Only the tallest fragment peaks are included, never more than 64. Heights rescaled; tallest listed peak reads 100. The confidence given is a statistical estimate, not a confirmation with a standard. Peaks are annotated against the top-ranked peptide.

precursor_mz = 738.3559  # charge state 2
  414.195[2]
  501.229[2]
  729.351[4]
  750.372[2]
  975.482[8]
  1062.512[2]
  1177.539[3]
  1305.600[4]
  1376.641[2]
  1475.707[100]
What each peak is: [(1475.707, "parent"), (975.482, "y9"), (729.351, "parent-H2O 2+"), (1305.600, "y13"), (1177.539, "y11"), (501.229, "b6"), (1376.641, "y14"), (414.195, "b5"), (1062.512, "y10"), (750.372, "y7")]
Proposed peptide: VAGADSPQSSSK(+72.02)GGR
Estimated probability: 0.40
Runners-up: none in contention
Observed mass: 1474.697 Da

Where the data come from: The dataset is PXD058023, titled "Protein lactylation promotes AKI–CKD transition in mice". The biological material was derived from Mus musculus. Conditions of this sample: material: kidney. The protein sample was treated with trypsin for digestion. For these measurements the instrument was timsTOF Pro. Where isotope peaks gave a fragment's charge, it was converted to its singly charged m/z.